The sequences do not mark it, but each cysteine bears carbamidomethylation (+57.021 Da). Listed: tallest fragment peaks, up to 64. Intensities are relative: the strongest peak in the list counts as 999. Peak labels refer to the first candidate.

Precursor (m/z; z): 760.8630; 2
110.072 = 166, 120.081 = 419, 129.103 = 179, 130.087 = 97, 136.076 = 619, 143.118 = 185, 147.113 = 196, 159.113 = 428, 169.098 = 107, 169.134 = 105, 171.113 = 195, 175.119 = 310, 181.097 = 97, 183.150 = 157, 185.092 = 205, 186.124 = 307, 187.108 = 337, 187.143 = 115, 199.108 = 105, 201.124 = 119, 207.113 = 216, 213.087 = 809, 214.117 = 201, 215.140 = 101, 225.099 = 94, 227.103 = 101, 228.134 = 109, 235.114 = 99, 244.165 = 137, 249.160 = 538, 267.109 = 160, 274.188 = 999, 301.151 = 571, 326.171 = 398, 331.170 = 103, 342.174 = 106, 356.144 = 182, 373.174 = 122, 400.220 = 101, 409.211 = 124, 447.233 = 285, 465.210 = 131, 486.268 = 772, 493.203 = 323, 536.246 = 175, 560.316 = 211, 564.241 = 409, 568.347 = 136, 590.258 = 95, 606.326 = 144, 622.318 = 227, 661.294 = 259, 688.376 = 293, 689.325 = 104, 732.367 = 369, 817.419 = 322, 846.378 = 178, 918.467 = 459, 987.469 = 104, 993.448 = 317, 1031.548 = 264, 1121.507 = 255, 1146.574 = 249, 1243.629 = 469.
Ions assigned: 175.119 = y1 +R, 274.188 = y2 +V, 486.268 = y4 +PD, 846.378 = y7 +NMD, 993.448 = y8 +F, 1121.507 = y9 +Q, 187.108 = b2 +SV, 301.151 = b3 +N, 400.220 = b4 +V, 169.098 = b2-H2O, 159.113 = a2, 120.081 = imm(F)
ID: SVNVQFNMDPDVR (99%)
Mods: none
Theoretical neutral mass: 1519.7089 Da
Precursor error: +1.7 ppm
Share of listed intensity explained: 29%
Bonds covered: 8 of 12
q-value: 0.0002
From protein: Peptidase S28 (pcp-3, O02252)
Organism: Caenorhabditis elegans
Precursor neutral mass: 1519.711 Da
Order not shown by the fragments: S1-V2, N7-D9, P10-D11
Likely co-fragmented peptide: LYPDLTEQISNAR [z=2] - 447.233 = y4, 560.316 = y5, 688.376 = y6, 817.419 = y7, 918.467 = y8, 1031.548 = y9, 1146.574 = y10, 1243.629 = y11

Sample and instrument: Species listed for the study: Caenorhabditis elegans and Homo sapiens. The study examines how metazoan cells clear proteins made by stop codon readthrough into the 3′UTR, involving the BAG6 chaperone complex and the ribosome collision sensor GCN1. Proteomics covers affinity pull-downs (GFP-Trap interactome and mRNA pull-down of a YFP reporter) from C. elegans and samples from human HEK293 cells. The peptides come from proteins digested with trypsin. MS/MS on Q Exactive HF, fragmentation by HCD.